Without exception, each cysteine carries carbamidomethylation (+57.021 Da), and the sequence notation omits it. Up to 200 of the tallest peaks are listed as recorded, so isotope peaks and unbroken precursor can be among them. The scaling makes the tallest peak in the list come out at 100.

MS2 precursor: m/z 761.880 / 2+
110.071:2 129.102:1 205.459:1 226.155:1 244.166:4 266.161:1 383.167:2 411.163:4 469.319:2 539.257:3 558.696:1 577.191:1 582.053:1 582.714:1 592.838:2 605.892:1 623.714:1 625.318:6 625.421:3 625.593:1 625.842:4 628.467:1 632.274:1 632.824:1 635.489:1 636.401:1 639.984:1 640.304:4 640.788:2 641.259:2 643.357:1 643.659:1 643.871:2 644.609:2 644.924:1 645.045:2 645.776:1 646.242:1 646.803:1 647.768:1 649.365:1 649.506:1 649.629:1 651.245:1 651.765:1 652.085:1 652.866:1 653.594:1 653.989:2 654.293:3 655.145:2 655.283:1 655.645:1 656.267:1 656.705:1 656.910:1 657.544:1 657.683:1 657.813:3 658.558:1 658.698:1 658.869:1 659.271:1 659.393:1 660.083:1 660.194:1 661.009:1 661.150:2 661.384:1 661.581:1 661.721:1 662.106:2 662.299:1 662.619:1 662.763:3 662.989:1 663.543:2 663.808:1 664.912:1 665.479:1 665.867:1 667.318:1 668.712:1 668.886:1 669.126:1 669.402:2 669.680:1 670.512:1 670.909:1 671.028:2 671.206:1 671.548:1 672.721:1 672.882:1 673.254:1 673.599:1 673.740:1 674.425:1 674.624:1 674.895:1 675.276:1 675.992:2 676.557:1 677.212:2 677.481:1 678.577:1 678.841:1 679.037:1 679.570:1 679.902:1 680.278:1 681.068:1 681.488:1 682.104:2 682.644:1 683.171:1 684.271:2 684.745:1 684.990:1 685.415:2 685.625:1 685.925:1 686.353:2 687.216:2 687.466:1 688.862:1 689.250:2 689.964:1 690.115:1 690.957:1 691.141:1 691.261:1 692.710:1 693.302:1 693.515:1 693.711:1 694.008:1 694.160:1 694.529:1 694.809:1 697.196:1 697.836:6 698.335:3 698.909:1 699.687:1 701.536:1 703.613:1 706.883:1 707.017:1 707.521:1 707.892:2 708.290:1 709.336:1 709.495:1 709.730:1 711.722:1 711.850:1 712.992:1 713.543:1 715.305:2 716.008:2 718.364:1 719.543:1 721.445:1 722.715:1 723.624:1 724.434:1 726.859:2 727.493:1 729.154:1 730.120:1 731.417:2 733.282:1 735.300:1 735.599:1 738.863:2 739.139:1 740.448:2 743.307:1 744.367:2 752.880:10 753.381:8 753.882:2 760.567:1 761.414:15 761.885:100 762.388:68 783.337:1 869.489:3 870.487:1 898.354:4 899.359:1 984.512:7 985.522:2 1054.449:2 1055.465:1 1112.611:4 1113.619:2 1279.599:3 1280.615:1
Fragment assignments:
* 761.89 = precursor++
* 762.39 = precursor++ isotope
* 752.88 = precursor-H2O++
* 753.38 = precursor-H2O++ isotope
* 984.51 = y_8
* 640.30 = b_11++
* 411.16 = b_4
* 1112.61 = y_9
* 244.17 = y_2
* 898.35 = b_8
* 1279.60 = b_11
* 654.29 = b_6
* 869.49 = y_7
* 625.42 = y_5
* 539.26 = b_5
* 1054.45 = b_9
* 985.52 = y_8 isotope
* 753.88 = precursor-H2O++ 2nd isotope
* 110.07 = Imm-H
* 740.45 = y_6
* 383.17 = b_7-H2O++
* 469.32 = y_4
* 1113.62 = y_9 isotope
* 129.10 = y_1-H2O
* 226.16 = y_2-H2O
* 870.49 = y_7 isotope
* 783.34 = b_7
* 899.36 = b_8 isotope
* 718.36 = y_12++
Peptide call: SGEHKDEDRPKPK
ID confidence: probable
Next best: none close
Molecular formula: C63H103N21O23
Calculated mass: 1521.7536 Da
Intensity explained: 52%
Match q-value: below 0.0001
From protein: Histone-lysine N-methyltransferase SETD1B (SETD1B, Q9UPS6)
Position in protein: 913-925
Species: Homo sapiens
Residues the ladder does not order: G2-H4, P10-K11, P12-K13

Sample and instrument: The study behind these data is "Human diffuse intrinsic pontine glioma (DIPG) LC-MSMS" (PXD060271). Source species: Homo sapiens. The protein sample was treated with trypsin for digestion. Spectra were recorded on Q Exactive HF using HCD fragmentation.